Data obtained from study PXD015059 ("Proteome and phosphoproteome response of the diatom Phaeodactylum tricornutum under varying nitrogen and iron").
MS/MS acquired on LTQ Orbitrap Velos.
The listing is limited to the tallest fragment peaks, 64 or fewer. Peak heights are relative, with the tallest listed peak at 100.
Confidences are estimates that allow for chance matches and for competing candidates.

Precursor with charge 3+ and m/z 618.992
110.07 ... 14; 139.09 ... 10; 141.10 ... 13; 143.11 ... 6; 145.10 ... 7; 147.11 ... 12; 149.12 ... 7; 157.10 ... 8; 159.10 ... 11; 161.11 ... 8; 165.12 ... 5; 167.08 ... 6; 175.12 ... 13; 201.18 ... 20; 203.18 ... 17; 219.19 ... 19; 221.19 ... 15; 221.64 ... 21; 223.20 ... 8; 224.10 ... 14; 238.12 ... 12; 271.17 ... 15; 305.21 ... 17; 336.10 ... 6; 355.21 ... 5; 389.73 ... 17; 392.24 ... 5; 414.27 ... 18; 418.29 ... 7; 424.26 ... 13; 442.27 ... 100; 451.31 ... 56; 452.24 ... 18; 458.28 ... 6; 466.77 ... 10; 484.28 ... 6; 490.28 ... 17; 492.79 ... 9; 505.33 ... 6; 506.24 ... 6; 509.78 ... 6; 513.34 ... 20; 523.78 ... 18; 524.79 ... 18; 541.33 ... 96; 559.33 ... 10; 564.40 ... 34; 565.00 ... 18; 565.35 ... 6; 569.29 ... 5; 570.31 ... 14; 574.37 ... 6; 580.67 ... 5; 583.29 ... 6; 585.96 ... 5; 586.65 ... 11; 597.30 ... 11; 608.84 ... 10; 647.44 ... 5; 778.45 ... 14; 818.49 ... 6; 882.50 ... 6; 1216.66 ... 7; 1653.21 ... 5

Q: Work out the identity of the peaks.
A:
- y1 +K(itraq8), 451.31
- y2 +L, 564.40
- y5 +GNM(ox), 882.50
- y6²⁺ +P, 490.28
- b1 +(itraq8)-H, 442.27
- b1²⁺, 221.64
- b2 +V, 541.33
- b2²⁺, 271.17
- b4²⁺ +PA, 355.21
- y3-CH4SO, 647.44
- y5-CH4SO, 818.49
- y6-CH4SO²⁺, 458.28
- y7-H3PO4²⁺, 524.79
- y9-H3PO4, 1216.66
- y9-H3PO4²⁺, 608.84
- b5-H3PO4, 778.45
- b5-H3PO4²⁺, 389.73
- b7-H3PO4²⁺, 466.77
- b8-H3PO4²⁺, 523.78
- b9-H3PO4²⁺, 597.30
- a1, 414.27
- a2, 513.34
- PAS(ph) internal, 336.10
- immonium H, 110.07
- whole tag, 305.21

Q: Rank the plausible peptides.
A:
1. (itraq8)-HVPAS(ph)PGNM(ox)LK(itraq8) (high)

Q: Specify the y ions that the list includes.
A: y1, y2, y5 and y6.

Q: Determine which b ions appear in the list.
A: b1, b2 and b4.

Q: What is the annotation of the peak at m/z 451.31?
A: The m/z 451.31 peak is y1, meaning the last residue (K), charge 1+.